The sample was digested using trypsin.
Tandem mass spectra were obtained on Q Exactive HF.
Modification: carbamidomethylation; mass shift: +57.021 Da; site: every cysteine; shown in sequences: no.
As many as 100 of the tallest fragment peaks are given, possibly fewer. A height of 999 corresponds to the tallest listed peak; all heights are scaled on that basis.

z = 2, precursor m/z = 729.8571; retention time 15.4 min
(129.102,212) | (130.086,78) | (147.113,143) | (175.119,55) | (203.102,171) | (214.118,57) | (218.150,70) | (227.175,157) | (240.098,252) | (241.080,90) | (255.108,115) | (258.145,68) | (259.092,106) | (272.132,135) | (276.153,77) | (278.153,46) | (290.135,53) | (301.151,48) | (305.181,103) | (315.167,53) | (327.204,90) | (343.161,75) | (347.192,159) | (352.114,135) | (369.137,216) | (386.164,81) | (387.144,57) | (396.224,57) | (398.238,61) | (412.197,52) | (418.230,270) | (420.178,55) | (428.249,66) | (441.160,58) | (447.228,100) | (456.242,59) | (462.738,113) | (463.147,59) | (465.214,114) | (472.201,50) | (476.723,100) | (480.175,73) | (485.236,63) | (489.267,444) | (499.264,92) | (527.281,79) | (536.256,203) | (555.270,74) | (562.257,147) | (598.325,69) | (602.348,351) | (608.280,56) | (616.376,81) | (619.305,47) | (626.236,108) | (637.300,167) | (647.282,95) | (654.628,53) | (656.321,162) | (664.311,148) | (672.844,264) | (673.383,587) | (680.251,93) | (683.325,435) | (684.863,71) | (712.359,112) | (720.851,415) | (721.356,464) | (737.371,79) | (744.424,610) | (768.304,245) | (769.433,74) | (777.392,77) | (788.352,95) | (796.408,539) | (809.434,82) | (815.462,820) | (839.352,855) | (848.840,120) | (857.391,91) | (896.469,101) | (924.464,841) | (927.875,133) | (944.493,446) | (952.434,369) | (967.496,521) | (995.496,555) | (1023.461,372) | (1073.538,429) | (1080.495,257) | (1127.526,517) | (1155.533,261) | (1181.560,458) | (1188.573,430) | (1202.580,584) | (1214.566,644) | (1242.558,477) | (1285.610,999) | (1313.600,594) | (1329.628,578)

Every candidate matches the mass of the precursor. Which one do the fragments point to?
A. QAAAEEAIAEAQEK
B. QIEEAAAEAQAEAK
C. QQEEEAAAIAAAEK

Option C: QQEEEAAAIAAAEK.

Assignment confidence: 0.99
Peaks accounted for: 147.113 -> y1, 276.153 -> y2, 347.192 -> y3, 418.230 -> y4, 489.267 -> y5, 602.348 -> y6, 673.383 -> y7, 744.424 -> y8, 815.462 -> y9, 944.493 -> y10, 1073.538 -> y11, 1202.580 -> y12, 386.164 -> b3, 129.102 -> y1-18, 130.086 -> y1-17, 258.145 -> y2-18, 1313.600 -> y13-17, 240.098 -> b2-17, 369.137 -> b3-17, 626.236 -> b5-18, 768.304 -> b7-18, 839.352 -> b8-18, 952.434 -> b9-18, 1023.461 -> b10-18, 720.851 -> parent-18^2+, 721.356 -> parent-17^2+, 214.118 -> int AAA, 241.080 -> int EE-18, 259.092 -> int EE, 327.204 -> int AAAI, 343.161 -> int EAAA